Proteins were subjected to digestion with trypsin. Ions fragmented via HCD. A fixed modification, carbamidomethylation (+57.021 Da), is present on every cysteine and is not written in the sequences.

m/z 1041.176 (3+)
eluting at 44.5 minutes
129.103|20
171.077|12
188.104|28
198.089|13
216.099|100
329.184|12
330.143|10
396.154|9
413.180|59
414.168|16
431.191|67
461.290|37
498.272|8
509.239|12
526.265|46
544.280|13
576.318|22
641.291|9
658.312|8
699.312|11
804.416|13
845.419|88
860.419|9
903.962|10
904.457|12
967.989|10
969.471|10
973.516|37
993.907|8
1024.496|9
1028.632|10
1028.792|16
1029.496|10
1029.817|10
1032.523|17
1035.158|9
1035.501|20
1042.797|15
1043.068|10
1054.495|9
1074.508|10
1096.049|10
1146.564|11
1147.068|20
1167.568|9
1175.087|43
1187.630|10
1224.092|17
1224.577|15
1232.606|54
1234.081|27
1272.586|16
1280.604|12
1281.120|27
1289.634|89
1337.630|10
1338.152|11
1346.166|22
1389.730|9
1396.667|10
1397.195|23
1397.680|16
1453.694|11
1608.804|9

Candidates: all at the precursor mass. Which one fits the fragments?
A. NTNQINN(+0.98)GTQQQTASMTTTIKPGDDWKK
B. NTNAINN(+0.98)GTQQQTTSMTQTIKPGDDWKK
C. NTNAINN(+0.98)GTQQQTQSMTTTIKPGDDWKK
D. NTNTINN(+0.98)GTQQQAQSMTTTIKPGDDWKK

The answer is D. Matching b and y ions: 11 for A, 9 for B, 11 for C and 20 for D.

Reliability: 0.90
Interpreted peaks: 461.29 y3 +WKK, 576.32 y4 +D, 845.42 y7 +PGD, 973.52 y8 +K, 1389.73 y12, 804.42 y14(2+) +SM, 903.96 y16(2+) +AQ, 967.99 y17(2+) +Q, 1096.05 y19(2+) +QQ, 1146.56 y20(2+) +T, 1175.09 y21(2+) +G, 1232.61 y22(2+) +N(+0.98), 1289.63 y23(2+) +N, 1346.17 y24(2+) +I, 1453.69 y26(2+) +NT, 969.47 y26(3+), 216.10 b2 +NT, 330.14 b3 +N, 431.19 b4 +T, 544.28 b5 +I, 658.31 b6 +N, 129.10 y1-18, 1224.09 y22-17(2+), 1280.60 y23-18(2+), 1281.12 y23-17(2+), 198.09 b2-18, 413.18 b4-18, 414.17 b4-17, 526.27 b5-18, 641.29 b6-17, 188.10 a2, 1035.16 parent-18(3+), 1035.50 parent-17(3+), 329.18 int. NTI, 699.31 int. PGDDWK, 904.46 y16(2+) isotope, 1147.07 y20(2+) isotope